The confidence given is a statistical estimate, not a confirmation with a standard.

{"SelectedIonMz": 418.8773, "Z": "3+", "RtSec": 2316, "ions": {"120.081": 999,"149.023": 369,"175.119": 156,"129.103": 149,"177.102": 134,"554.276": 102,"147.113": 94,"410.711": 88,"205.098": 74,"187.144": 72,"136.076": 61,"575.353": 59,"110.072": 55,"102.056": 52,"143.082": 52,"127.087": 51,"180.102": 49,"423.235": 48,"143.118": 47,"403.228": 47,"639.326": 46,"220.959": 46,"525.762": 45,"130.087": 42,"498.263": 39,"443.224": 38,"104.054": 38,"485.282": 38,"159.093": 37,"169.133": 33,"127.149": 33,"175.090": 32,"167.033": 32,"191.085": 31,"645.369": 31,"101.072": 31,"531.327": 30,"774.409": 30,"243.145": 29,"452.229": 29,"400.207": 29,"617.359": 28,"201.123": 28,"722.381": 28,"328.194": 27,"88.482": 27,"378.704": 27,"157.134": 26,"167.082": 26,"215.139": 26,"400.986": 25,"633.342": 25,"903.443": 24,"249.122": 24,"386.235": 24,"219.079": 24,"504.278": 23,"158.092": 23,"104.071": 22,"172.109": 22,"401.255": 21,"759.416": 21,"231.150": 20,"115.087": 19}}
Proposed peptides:
1. FGFEENKIDR | highly likely, 90%
Matched intensity: 46% | Bond coverage: 8 of 9 | Species: Homo sapiens | Order taken from the database: I8-D9
Matched peaks: 102.056 immonium E, 120.081 immonium F, 158.092 y1-NH3, 175.119 y1, 177.102 a2, 205.098 b2, 243.145 int(NK), 378.704 y6-H2O 2+, 403.228 y3, 443.224 y7-H2O 2+, 452.229 y7 2+, 525.762 y8 2+, 531.327 y4, 554.276 y9 2+, 645.369 y5, 774.409 y6, 903.443 y7

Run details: Taxon: Homo sapiens. Sample conditions: strain: HEK293; material: cell lysate; extract: GFP-Trap affinity pull-down. Proteolysis: trypsin. Spectra from Q Exactive HF-X, fragmentation method HCD.